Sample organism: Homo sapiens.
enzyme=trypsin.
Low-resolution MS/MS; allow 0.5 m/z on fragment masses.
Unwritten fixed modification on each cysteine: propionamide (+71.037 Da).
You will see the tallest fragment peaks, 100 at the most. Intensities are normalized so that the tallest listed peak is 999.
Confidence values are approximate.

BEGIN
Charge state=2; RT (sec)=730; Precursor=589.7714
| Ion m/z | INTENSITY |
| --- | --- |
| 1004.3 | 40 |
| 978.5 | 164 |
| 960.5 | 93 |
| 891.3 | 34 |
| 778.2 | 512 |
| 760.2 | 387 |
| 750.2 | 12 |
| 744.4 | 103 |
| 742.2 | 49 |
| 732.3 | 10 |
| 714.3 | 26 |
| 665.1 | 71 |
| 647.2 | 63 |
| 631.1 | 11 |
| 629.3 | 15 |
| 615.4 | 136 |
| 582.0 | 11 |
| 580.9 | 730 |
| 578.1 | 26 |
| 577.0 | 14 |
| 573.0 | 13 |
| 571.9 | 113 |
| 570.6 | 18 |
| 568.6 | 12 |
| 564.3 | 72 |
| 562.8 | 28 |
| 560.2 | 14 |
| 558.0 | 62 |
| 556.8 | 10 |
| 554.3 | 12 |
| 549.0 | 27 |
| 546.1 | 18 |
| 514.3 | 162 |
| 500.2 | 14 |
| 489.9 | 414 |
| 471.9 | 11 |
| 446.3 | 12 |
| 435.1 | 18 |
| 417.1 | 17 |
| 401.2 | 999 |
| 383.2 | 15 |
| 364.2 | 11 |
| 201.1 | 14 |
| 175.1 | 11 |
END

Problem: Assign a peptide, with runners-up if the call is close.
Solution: AESM(ox)ETLPER
Confidence: 99%

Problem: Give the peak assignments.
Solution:
- y1, 175.1
- y3, 401.2
- y8(2+), 489.9
- y4, 514.3
- b5, 564.3
- parent-H2O(2+), 580.9
- y5, 615.4
- b6-H2O, 647.2
- b6, 665.1
- y6, 744.4
- b7-H2O, 760.2
- b7, 778.2
- y7, 891.3
- y8-H2O, 960.5
- y8, 978.5
- b9, 1004.3

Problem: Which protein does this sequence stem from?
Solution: Voltage-gated delayed rectifier potassium channel KCNH1 (KCNH1, O95259), residues 856 to 865.

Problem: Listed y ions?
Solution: y1, y3, y4, y5, y6, y7 and y8.

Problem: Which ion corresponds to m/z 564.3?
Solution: Assignment for m/z 564.3: b5, i.e. the first 5 residues (AESME), charge 1+.

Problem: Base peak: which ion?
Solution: For m/z 401.2, the assignment is y3: the last 3 residues (PER), charge 1+.